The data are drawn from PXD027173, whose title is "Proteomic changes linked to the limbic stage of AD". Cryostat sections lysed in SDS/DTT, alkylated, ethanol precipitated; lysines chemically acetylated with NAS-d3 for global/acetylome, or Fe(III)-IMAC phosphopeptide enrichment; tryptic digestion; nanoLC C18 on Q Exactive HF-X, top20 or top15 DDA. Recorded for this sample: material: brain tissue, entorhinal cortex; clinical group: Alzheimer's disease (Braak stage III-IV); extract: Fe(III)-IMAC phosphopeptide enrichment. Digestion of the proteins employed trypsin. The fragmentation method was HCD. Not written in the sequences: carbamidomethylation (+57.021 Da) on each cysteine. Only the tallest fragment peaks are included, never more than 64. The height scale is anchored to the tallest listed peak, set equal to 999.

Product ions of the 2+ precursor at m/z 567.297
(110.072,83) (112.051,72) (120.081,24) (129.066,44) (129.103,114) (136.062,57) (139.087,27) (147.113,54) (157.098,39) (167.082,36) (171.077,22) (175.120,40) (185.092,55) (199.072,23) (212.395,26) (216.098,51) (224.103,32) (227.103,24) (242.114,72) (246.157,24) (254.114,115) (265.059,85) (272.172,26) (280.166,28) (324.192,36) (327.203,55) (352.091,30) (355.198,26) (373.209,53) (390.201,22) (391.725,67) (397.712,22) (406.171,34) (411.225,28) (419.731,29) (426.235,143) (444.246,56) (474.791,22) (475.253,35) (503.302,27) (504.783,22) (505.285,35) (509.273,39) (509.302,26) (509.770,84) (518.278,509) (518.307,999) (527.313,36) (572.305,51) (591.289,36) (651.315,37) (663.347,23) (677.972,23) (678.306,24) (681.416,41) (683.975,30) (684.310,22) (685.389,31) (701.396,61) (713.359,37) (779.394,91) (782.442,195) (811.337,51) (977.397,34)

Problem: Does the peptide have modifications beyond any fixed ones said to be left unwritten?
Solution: Yes. Present: phosphorylation on S8.

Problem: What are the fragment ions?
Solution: 175.120 y1+ | 246.157 y2+ | 779.394 y6+ | 390.201 y6++ | 475.253 y8++ | 185.092 b2+ | 242.114 b3+ | 355.198 b4+ | 681.416 y6-H3PO4+ | 474.791 y9-H3PO4++ | 167.082 b2-H2O+ | 224.103 b3-H2O+ | 157.098 a2+ | 327.203 a4+ | 518.307 precursor-H3PO4++

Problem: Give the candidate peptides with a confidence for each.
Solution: SPGLPIRS[Phospho]AR [very strong]

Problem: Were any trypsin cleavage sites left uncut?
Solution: missed=1; after R7.

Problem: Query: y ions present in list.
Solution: y1, y2, y6 and y8.

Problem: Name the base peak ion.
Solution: It is precursor-H3PO4++ at m/z 518.307: the whole peptide after loss of phosphoric acid.

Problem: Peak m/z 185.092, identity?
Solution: The peak at m/z 185.092 is the ion b2+, which here means the first 2 residues (SP), charge 1+.